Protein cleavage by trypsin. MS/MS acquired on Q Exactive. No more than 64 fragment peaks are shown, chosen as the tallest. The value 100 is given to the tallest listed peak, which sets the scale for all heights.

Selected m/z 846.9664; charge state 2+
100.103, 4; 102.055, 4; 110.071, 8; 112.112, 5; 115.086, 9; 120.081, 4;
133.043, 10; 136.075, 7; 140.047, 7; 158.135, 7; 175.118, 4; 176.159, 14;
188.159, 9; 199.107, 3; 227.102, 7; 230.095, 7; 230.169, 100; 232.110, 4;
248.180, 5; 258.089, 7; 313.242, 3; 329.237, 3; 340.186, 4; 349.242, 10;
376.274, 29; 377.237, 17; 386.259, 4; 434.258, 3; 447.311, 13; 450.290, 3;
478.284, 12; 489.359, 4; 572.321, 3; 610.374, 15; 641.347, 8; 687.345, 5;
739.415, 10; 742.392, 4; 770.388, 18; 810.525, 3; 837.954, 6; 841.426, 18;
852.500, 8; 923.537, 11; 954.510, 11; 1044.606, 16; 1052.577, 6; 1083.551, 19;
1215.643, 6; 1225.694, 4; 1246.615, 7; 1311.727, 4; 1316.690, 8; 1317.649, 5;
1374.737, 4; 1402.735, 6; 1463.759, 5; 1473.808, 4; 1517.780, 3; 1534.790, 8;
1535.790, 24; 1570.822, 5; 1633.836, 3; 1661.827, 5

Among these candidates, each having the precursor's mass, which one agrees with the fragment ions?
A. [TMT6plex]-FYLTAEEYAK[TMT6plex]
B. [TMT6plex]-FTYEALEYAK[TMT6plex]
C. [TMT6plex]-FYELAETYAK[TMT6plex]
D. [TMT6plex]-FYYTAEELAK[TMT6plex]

B = [TMT6plex]-FTYEALEYAK[TMT6plex]. Counting the matched b and y ions gives 10 for A, 18 for B, 8 for C and 6 for D.

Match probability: 99%
Peak assignments: y1 at 376.274, y2 at 447.311, y3 at 610.374, y4 at 739.415, y5 at 852.500, y6 at 923.537, y7 at 1052.577, y8 at 1215.643, y9 at 1316.690, b1 at 377.237, b2 at 478.284, b3 at 641.347, b4 at 770.388, b5 at 841.426, b6 at 954.510, b7 at 1083.551, b8 at 1246.615, b9 at 1317.649, a1 at 349.242, a2 at 450.290, a4 at 742.392, p-H2O(2+) at 837.954, imm E at 102.055, imm F at 120.081, imm Y at 136.075, cleaved tag at 230.169